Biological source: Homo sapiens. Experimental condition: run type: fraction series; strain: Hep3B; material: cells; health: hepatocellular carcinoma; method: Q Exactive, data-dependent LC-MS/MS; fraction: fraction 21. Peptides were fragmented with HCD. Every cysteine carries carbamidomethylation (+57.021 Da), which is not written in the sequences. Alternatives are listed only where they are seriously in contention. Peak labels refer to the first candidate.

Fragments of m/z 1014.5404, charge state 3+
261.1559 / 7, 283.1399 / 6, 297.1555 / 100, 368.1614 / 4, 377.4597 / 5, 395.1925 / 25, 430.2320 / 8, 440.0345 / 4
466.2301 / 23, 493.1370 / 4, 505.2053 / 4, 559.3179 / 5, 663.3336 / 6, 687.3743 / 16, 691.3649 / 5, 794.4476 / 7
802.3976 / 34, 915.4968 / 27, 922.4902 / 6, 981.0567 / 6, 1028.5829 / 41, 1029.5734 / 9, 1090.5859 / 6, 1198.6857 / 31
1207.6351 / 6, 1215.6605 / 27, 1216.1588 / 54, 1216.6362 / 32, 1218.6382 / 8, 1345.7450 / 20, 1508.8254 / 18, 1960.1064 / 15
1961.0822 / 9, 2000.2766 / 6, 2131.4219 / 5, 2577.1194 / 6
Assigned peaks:
ion	m/z
y2+	261.1559
internal-QPG	283.1399
b3-H2O+	297.1555
internal-YFG	368.1614
b4-NH3+	395.1925
b5-NH3+	466.2301
y5+	559.3179
y6+	687.3743
y7+	802.3976
y8+	915.4968
y9+	1028.5829
y11+	1198.6857
y22++	1215.6605
y22++ iso1	1216.1588
y12+	1345.7450
y13+	1508.8254
y17+	1960.1064
Potential peptides:
#1 QSVPAQPGQTSPLLQYFGILLDQGQLNK at M+1, probable
PTMs: none | Molecular formula: C137H218N36O42 | Calculated monoisotopic mass: 3039.6029 Da | Explained intensity: 76% | Source protein: Clathrin heavy chain 1 (CLTC, Q00610) | Taxon: Homo sapiens | Observed mass: 3040.599 Da (M+1 peak)